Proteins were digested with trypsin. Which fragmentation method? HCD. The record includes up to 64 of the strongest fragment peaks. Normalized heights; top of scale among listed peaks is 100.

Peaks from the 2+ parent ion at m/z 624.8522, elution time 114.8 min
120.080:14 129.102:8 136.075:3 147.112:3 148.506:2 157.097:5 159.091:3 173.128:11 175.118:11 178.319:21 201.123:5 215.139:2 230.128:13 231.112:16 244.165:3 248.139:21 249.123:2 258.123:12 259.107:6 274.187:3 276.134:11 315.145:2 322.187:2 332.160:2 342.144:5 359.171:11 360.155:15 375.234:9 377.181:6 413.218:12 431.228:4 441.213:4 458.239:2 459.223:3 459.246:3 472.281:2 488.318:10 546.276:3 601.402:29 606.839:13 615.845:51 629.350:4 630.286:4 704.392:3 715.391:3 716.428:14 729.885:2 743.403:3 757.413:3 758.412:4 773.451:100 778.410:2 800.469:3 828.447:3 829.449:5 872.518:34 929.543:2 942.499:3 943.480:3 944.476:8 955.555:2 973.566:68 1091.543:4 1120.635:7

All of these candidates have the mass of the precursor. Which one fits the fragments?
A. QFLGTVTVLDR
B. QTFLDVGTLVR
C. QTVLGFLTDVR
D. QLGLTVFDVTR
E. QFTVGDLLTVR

Best fit: E
b and y ions with a match: 4 for A, 6 for B, 3 for C, 3 for D and 12 for E.

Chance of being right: 99%
Marked peaks: 773.451 = y7 | 973.566 = y9 | 615.845 = parent-H2O^2 | 872.518 = y8 | 601.402 = y5 | 248.139 = a2 | 231.112 = int FT-H2O | 360.155 = b3-NH3 | 716.428 = y6 | 120.080 = imm(F) | 258.123 = b2-H2O | 175.118 = y1 | 173.128 = int TV-CO | 359.171 = b3-H2O | 276.134 = b2 | 488.318 = y4 | 375.234 = y3 | 129.102 = int VG-CO | 1120.635 = y10 | 377.181 = b3 | 259.107 = b2-NH3 | 157.097 = int VG | 201.123 = int TV | 630.286 = b6-H2O | 459.223 = b4-NH3 | 274.187 = y2 | 955.555 = y9-H2O | 458.239 = b4-H2O | 215.139 = int LT | 249.123 = int FT